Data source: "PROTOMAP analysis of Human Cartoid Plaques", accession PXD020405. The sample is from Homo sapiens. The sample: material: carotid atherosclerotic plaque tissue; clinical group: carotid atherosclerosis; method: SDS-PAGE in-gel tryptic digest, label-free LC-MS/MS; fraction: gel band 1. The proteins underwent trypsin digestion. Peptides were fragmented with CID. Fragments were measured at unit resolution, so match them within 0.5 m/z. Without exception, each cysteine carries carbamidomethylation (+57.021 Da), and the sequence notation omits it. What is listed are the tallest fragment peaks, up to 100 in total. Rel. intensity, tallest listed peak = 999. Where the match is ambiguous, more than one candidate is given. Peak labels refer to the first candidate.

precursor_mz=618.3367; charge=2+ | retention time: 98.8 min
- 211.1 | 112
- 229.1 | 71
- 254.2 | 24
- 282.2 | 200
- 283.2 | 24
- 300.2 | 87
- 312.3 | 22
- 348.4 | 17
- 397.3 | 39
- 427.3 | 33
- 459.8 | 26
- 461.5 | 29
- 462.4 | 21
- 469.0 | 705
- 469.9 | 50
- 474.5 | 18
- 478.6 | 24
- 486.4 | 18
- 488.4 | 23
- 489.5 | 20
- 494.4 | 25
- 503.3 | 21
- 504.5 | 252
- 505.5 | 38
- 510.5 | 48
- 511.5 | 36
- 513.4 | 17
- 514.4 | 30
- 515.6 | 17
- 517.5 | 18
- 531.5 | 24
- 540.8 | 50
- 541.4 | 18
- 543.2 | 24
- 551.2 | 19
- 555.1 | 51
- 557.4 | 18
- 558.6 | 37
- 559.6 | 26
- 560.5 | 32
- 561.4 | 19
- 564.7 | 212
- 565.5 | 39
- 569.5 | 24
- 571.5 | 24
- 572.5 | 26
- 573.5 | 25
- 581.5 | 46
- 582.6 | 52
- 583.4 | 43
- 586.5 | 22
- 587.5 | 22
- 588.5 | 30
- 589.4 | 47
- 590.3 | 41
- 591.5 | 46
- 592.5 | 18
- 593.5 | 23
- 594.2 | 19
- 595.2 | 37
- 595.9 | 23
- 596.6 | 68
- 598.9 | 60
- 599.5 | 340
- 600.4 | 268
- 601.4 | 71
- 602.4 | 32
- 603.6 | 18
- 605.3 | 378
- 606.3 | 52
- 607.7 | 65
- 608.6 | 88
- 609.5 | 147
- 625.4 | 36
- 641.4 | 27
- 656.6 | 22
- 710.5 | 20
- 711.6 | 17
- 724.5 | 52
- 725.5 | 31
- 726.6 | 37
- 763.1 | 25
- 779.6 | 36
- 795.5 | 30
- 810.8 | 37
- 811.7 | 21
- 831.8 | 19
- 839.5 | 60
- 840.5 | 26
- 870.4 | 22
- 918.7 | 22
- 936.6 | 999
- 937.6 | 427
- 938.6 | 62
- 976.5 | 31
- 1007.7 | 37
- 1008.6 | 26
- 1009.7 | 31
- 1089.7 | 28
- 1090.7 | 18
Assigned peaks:
510.5,y4
625.4,y5
724.5,y6
936.6,y8
469.0,y8++
1007.7,y9
504.5,y9++
229.1,b2
300.2,b3
976.5,b9
211.1,b2-H2O
282.2,b3-H2O
609.5,precursor-H2O++
725.5,y6 13C
937.6,y8 13C
1008.6,y9 13C
Likeliest peptide: (+27.99)-VTAPDVDLHLK - more likely than not, 70%
Measured neutral mass: 1234.659 Da